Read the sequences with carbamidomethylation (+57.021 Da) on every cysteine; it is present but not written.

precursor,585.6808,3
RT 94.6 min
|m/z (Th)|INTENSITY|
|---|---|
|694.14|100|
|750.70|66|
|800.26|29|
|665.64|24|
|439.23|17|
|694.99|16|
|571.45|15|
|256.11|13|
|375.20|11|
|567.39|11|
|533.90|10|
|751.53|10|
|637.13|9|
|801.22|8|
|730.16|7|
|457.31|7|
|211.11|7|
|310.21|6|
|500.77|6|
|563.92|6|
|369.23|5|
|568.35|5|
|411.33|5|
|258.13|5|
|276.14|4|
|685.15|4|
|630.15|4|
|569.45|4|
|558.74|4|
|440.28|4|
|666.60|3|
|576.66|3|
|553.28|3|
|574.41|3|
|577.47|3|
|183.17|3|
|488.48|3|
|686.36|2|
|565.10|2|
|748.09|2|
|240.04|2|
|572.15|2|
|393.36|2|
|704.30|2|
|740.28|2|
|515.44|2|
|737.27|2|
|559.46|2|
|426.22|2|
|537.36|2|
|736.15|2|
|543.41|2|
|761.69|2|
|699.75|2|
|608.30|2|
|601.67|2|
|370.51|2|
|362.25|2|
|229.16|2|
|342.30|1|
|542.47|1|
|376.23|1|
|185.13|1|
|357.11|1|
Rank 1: [+43.0058]-IVLGGGVSRAGELLRSK
Estimated confidence: likely
Observed mass: 1754.021 Da
Ions assigned: b2 at 256.11, b3 at 369.23, y16^3 at 533.90, y10^2 at 558.74, y12^2 at 637.13, y13^2 at 665.64, y14^2 at 694.14, y15^2 at 750.70, y16^2 at 800.26

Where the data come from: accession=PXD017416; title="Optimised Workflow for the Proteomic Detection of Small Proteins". The origin of the sample is Bacillus subtilis subsp. subtilis str. 168. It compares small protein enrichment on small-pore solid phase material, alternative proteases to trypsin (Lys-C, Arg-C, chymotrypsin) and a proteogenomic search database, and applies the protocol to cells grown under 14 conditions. The sample: strain: 168 trp+; material: cells; extract: Lys-C digest; method: LTQ Orbitrap Elite, CID. Proteins were proteolysed with trypsin. Which fragmentation method? CID. The fragment scans are low resolution (about ±0.5 m/z).